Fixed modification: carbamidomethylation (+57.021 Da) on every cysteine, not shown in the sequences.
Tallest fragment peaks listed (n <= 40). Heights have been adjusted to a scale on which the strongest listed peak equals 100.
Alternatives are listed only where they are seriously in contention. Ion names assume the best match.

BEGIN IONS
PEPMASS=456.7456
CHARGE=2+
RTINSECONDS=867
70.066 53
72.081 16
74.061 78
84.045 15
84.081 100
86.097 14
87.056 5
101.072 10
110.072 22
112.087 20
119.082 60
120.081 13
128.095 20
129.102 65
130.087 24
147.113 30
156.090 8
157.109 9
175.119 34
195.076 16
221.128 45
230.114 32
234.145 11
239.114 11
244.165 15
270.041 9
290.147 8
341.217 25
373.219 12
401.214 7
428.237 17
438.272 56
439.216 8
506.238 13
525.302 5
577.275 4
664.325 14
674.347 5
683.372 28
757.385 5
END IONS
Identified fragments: {"y1 +K": 147.113, "y2 +P": 244.165, "y3 +P": 341.217, "y4 +P": 438.272, "y5 +S": 525.302, "y7 +SA": 683.372, "b2 +TQ": 230.114, "y1-H2O": 129.102, "y1-NH3": 130.087, "a1": 74.061, "imm(P)": 70.066, "imm(Q-NH3)": 84.045, "imm(K-NH3)": 84.081, "imm(Q)": 101.072}
Possible identities:
  TQSASPPPK (confidence 0.99)
Modified residues: none | Calculated monoisotopic mass: 911.4712 Da | Explained intensity: 57% | Backbone bonds with an ion: 6 of 8 | From protein: LINE-1 retrotransposable element ORF1 protein (L1RE1, Q9UN81) | Protein positions: 14-22 | Order not shown by the fragments: T1-Q2, S3-A4

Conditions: The analysed material came from Homo sapiens. Experimental condition: material: cell line; strain: COV318. Digestion enzyme: trypsin. Acquired with HCD fragmentation.